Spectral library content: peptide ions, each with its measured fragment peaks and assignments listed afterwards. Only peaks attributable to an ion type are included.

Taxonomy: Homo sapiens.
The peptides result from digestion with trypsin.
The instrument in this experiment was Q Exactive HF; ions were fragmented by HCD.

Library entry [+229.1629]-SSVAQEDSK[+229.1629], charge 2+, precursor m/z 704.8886
230.170 / 100 whole tag;
289.207 / 9 a1+;
317.202 / 17 b1+;
376.239 / 10 a2+;
376.275 / 23 y1+;
404.234 / 39 b2+;
463.307 / 52 y2+;
475.308 / 19 a3+;
485.292 / 5 b3-H2O+;
503.302 / 29 b3+;
574.340 / 19 b4+;
578.334 / 11 y3+;
674.403 / 6 a5+;
695.881 / 5 p-H2O++;
702.398 / 14 b5+;
707.377 / 8 y4+;
831.440 / 7 b6+;
835.434 / 6 y5+;
906.473 / 14 y6+;
946.467 / 21 b7+;
1092.572 / 8 y8+
Conf.: 0.99

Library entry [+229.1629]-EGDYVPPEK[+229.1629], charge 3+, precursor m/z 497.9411
136.076 / 27 Imm-Y;
230.170 / 28 whole tag;
301.689 / 20 y3++;
350.215 / 13 y4++;
359.211 / 5 b1+;
376.275 / 41 y1+;
487.308 / 4 y2-H2O+;
505.318 / 25 y2+;
531.261 / 100 b3+;
602.371 / 52 y3+;
666.329 / 15 a4+;
694.324 / 29 b4+;
699.423 / 10 y4+;
765.398 / 6 a5+;
793.393 / 3 b5+
Conf.: 0.99

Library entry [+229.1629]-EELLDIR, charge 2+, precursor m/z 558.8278
112.087 / 8 Imm-R-NH3;
158.092 / 24 y1-NH3+;
175.119 / 100 y1+;
230.170 / 56 whole tag;
243.134 / 10 int EL;
271.176 / 10 y2-NH3+;
288.203 / 87 y2+;
331.217 / 14 a1+;
359.212 / 26 b1+;
488.255 / 18 b2+;
516.314 / 9 y4+;
573.346 / 10 a3+;
601.340 / 67 b3+;
714.423 / 26 b4+;
758.440 / 16 y6+;
829.451 / 29 b5+
Conf.: 0.98